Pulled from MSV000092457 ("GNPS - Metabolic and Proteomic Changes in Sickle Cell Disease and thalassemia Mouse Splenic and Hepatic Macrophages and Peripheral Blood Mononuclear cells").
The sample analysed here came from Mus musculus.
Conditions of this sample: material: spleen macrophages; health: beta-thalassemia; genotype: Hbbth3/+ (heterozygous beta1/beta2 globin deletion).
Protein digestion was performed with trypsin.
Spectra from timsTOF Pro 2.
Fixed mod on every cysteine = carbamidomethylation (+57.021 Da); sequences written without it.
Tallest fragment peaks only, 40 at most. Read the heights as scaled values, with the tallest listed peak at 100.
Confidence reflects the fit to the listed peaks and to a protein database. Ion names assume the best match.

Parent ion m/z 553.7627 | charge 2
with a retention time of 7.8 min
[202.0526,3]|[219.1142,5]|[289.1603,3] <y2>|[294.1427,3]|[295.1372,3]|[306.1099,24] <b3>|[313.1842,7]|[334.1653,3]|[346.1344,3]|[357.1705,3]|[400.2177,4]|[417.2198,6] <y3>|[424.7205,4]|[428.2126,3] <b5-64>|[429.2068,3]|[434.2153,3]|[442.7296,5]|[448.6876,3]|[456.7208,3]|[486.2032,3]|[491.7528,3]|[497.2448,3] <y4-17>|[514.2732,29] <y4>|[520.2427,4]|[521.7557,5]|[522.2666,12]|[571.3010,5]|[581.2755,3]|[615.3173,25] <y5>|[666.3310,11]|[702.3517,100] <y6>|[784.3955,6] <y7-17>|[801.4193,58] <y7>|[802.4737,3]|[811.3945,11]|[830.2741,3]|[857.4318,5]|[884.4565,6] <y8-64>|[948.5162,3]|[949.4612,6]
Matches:
#1 SAM[Oxidation]VSTPQNR - very strong, 99%
Elemental formula: C43H75N15O17S | Error: -7.0 ppm | Explained intensity: 67% | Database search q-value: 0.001 | Protein match: Chitinase-like protein 3 (Chil3, O35744) | Position in protein: 107-116 | Species: Mus musculus | Observed mass: 1105.511 Da | Peptide ends: one end was not made by the enzyme